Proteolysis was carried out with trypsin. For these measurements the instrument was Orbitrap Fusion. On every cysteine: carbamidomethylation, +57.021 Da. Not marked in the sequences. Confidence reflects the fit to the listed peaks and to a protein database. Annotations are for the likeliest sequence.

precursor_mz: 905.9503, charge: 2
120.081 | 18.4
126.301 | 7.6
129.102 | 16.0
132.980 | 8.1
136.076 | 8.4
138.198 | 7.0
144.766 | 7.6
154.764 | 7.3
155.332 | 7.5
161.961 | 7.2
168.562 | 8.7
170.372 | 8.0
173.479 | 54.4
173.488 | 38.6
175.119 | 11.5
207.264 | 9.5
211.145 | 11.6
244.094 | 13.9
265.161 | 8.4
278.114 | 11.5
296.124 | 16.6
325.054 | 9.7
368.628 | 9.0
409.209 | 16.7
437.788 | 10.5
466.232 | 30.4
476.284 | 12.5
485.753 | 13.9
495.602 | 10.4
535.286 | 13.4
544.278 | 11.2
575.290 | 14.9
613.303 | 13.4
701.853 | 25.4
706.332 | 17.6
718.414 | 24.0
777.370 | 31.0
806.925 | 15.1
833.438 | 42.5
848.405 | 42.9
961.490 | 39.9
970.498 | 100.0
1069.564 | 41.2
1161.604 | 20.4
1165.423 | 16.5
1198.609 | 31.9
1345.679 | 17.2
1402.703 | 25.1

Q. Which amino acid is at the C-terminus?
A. Arginine, symbol R.

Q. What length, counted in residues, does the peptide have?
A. It has 16 residues.

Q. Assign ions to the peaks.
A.
m/z 175.119: y1 +R
m/z 476.284: y4 +TVT
m/z 718.414: y6 +EI
m/z 833.438: y7 +D
m/z 970.498: y8 +H
m/z 485.753: y8^2
m/z 1069.564: y9 +V
m/z 535.286: y9^2
m/z 1198.609: y10 +E
m/z 1345.679: y11 +F
m/z 1402.703: y12 +G
m/z 701.853: y12^2
m/z 806.925: y14^2 +PL
m/z 296.124: b3 +[-17.0265]-QSP
m/z 409.209: b4 +L
m/z 466.232: b5 +G
m/z 613.303: b6 +F
m/z 278.114: b3-H2O
m/z 211.145: internal PL
m/z 544.278: internal PLGFE
m/z 120.081: immonium F

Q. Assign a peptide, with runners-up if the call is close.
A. [-17.0265]-QSPLGFEVHDEITVTR (prob. 99%)

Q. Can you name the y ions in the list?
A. y1, y4, y6, y7, y8, y9, y10, y11, y12 and y14.

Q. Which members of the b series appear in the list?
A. b3, b4, b5 and b6.

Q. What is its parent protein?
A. Structural maintenance of chromosomes protein 2 (SMC2, O95347), residues 90 to 105.